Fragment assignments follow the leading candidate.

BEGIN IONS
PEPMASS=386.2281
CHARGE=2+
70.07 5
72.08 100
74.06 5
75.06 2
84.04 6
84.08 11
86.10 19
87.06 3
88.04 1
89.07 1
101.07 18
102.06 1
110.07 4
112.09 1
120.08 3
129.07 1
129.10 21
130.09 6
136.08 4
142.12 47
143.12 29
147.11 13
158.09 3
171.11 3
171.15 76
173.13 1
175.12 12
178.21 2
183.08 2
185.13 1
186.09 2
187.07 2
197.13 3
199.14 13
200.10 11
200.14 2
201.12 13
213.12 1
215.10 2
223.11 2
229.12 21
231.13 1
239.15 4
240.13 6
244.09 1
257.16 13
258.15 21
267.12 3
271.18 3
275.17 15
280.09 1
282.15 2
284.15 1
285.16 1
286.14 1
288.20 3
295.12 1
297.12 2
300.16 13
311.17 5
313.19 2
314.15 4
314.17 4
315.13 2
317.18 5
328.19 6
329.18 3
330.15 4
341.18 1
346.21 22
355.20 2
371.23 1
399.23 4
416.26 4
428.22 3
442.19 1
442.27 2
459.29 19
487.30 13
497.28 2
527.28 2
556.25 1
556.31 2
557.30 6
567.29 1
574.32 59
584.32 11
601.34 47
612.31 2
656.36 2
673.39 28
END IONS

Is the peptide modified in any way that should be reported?
Yes, as follows: acetylation on the N-terminus.

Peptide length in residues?
8 amino acid residues.

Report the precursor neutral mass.
Subtract 1.00728 from the m/z and multiply the result by 2: 770.442 Da.

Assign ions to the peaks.
- 147.11: y1+ +K
- 275.17: y3+ +GA
- 346.21: y4+ +A
- 459.29: y5+ +I
- 497.28: b5+
- 129.10: y1-H2O+
- 130.09: y1-NH3+
- 200.14: y2-H2O+
- 201.12: y2-NH3+
- 257.16: y3-H2O+
- 258.15: y3-NH3+
- 329.18: y4-NH3+
- 442.27: y5-NH3+
- 129.07: a2+
- 84.08: Imm-K-NH3
- 86.10: Imm-L/I
- 112.09: Imm-R-NH3

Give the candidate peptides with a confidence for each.
[+42.0106]-GGRIAGAK
P(correct): 99%
Also possible: nothing close

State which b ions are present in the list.
b5.